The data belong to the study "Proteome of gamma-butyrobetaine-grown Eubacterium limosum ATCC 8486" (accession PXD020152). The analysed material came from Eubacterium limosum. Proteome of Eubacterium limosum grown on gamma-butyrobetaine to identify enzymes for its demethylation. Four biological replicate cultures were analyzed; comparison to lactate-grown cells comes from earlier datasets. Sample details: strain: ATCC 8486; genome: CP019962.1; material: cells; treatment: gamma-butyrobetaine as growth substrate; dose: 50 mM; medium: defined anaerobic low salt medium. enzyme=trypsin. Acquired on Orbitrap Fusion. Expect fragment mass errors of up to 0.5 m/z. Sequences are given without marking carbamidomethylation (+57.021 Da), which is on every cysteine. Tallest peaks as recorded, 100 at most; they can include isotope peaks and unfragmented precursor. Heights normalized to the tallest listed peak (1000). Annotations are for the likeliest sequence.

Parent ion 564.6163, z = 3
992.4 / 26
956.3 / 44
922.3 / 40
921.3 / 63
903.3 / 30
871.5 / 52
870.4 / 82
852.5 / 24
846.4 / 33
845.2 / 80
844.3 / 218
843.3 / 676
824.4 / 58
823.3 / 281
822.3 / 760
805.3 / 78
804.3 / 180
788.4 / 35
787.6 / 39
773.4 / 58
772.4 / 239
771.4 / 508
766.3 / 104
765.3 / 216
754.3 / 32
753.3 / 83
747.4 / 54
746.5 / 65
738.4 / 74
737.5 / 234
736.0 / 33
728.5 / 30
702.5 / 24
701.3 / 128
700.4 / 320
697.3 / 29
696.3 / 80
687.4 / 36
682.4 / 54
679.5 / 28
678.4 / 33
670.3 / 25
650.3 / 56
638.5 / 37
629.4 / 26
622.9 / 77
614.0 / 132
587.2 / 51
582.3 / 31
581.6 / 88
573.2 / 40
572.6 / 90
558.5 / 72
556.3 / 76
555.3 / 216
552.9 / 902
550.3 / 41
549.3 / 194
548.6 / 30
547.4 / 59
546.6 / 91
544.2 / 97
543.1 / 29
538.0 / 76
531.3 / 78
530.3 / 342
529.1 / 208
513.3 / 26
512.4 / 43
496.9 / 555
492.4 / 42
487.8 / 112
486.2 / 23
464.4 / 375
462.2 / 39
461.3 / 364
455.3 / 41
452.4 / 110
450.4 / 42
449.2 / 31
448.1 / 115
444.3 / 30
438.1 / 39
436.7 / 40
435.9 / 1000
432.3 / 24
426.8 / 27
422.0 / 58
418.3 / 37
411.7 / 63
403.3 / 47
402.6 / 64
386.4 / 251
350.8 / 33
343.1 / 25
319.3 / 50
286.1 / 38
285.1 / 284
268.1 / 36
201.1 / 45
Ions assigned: {"448.1": "y4", "549.3": "y5", "650.3": "y6", "765.3": "y7", "822.3": "y8", "411.7": "y8++", "921.3": "y9", "461.3": "y9++", "992.4": "y10", "496.9": "y10++", "581.6": "y12++", "201.1": "b2", "530.3": "b5", "587.2": "b6", "700.4": "b7", "771.4": "b8", "386.4": "b8++", "870.4": "b9", "435.9": "b9++", "464.4": "b10++", "572.6": "b12++", "804.3": "y8-H2O", "452.4": "y9-H2O++", "487.8": "y10-H2O++", "737.5": "y15-H2O++", "753.3": "b8-H2O", "614.0": "b13-H2O++", "449.2": "y4 M+1", "550.3": "y5 M+1", "701.3": "b7 M+1", "754.3": "b8-H2O M+1", "766.3": "y7 M+1", "772.4": "b8 M+1", "823.3": "y8 M+1", "871.5": "b9 M+1", "922.3": "y9 M+1"}
Candidates, best first:
* VTDTLGLAVGDTTEDGK: 99%
Mods: none | Elemental formula: C70H118N18O30 | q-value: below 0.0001